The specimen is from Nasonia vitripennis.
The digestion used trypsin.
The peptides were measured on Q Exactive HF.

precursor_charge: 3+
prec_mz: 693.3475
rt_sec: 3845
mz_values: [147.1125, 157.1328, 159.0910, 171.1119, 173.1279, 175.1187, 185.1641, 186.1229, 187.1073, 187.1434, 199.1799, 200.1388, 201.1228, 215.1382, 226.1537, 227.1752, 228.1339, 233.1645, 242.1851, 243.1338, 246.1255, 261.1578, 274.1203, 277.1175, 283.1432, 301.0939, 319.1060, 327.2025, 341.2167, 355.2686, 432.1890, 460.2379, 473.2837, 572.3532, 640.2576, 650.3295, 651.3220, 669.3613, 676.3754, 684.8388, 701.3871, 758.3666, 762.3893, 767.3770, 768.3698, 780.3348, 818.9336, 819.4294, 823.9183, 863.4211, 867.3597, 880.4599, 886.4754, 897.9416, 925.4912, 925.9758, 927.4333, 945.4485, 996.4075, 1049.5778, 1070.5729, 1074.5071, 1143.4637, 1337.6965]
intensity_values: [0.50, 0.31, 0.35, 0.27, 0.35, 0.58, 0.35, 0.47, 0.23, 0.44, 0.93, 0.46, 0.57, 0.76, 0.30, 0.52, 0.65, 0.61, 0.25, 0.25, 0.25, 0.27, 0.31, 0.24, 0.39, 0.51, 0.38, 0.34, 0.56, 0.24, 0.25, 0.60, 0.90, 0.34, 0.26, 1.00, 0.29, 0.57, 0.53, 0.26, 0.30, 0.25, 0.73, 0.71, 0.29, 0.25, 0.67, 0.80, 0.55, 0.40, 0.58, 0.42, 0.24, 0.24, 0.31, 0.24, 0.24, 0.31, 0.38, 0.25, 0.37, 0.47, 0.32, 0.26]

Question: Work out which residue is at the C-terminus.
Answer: Arginine (R).

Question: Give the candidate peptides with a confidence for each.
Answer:
1. GTC(+57.02)LIFSPKEEDEVGALGR, 0.99

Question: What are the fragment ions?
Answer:
ion	m/z
y1	175.1187
internal-VGA	228.1339
b3-H2O	301.0939
b3	319.1060
internal-VGAL	341.2167
b4	432.1890
y5	473.2837
y6	572.3532
y12 2+	650.3295
y13-H2O 2+	684.8388
y7	701.3871
y14-H2O 2+	758.3666
y14 2+	767.3770
y15 2+	823.9183
y16 2+	880.4599
y9	945.4485
y10	1074.5071

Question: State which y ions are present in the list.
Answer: y1, y5, y6, y7, y9, y10, y12, y14, y15 and y16.

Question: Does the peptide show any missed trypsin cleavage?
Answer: n = 1; after K9.

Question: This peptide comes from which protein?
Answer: phenylalanine 4-monooxygenase (100115984, A0A7M7G1W4), residues 39 to 57.